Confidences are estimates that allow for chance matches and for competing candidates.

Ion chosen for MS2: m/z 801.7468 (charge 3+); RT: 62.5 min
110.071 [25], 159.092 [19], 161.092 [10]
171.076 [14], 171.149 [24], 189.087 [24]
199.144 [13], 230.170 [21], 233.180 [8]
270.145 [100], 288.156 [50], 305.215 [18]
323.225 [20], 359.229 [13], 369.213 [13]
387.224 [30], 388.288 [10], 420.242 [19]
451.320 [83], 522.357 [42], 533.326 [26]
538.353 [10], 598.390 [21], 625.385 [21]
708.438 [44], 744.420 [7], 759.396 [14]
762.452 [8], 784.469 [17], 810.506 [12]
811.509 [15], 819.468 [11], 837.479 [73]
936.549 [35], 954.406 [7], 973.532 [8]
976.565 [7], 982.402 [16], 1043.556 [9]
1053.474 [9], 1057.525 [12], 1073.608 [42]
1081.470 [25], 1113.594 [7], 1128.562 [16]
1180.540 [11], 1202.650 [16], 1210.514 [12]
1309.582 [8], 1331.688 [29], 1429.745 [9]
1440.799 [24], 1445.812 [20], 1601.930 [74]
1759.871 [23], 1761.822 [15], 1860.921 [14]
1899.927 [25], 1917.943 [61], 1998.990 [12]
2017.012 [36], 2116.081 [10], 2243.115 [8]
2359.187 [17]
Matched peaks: immonium H = 110.071, immonium W = 159.092, a2 = 161.092, b2-H2O = 171.076, int(VV-CO) = 171.149, b2 = 189.087, int(VV) = 199.144, b3-H2O = 270.145, b3 = 288.156, whole tag = 305.215, a4 = 359.229, b4-H2O = 369.213, b4 = 387.224, y1 = 451.320, y2 = 522.357, y3 = 708.438, y4-H2O = 819.468, y4 = 837.479, y5 = 936.549, y6 = 1073.608, y7 = 1202.650, y8 = 1331.688, y11 = 1759.871, y12 = 1860.921, y13-H2O = 1899.927, y13 = 1917.943, y14-H2O = 1998.990, y14 = 2017.012, y15 = 2116.081
Interpretation: TSVVVGTWNQEEHVEWAK[+304.2071]
Estimated probability: 99%
Modified residues: a TMTpro tag on K18
Elemental formula: C102[13C]7H164N26[15N]2O33
Precursor error: -0.2 ppm
Explained intensity: 63%
Bonds covered: 14 of 17
Protein: Endoplasmic reticulum lectin (Erlec1, A6JQD3)
Protein positions: 373-390
Taxon: Rattus norvegicus
Precursor neutral mass: 2402.219 Da
Order not fixed by the main ion series: T1-S2, W8-Q10

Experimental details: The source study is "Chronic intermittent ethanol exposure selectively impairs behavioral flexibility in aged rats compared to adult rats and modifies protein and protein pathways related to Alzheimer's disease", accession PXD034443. Biological source: Rattus norvegicus. Recorded for this sample: material: hippocampus; time: young adult (8 weeks old at start); tmt mix: ethanol gavage and water gavage rats; fraction: 16. Cleaved with trypsin. Acquisition was done on Q Exactive HF.